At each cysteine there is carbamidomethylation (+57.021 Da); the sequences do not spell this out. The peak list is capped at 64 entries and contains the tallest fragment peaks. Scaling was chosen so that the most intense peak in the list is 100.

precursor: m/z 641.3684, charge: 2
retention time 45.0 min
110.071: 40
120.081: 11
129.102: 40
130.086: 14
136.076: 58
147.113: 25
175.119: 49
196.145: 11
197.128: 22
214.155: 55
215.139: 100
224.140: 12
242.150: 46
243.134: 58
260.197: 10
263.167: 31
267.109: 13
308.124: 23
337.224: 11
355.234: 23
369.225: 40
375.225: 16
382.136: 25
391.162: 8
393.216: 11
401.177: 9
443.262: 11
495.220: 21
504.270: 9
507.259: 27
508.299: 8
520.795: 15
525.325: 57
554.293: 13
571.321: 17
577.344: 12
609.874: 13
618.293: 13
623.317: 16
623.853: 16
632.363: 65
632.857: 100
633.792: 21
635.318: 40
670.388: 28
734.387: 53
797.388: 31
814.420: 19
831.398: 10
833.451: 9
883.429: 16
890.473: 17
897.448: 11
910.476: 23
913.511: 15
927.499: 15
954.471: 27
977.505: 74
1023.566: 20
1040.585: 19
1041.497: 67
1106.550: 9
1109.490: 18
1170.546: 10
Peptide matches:
#1 QIIISSDRPPR | 99%
PTMs: none | Calculated mass: 1280.7201 Da | Matched intensity: 37% | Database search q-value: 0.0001 | Source protein: Chromosomal replication initiator protein DnaA (dnaA, A0A857DE77) | Position in protein: 239-249 | Residues whose order the peaks leave open: S5-D7
Assigned peaks: y1 175.119, a2 214.155, b2-18 224.140, b2 242.150, b3-18 337.224, b3 355.234, y3 369.225, y4-17 508.299, y9^2 520.795, y4 525.325, y10^2 577.344, prec-18^2 632.363, prec-17^2 632.857, y7-17 797.388, y7 814.420, y8-17 910.476, b8 913.511, y8 927.499, y9-17 1023.566, y9 1040.585
Probable co-eluting peptide: LESGYVQNM[+15.9949]VK [z=2] - y1 147.113, b2 243.134, y3 393.216, y4 507.259, y5 635.318, y6 734.387, y7 897.448, y8 954.471, y9 1041.497, y10 1170.546

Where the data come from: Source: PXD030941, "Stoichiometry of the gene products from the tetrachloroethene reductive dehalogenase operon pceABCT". This one is from Dehalobacter restrictus. Digestion enzyme: trypsin. For these measurements the instrument was Orbitrap Exploris 480 and fragmentation was done by HCD.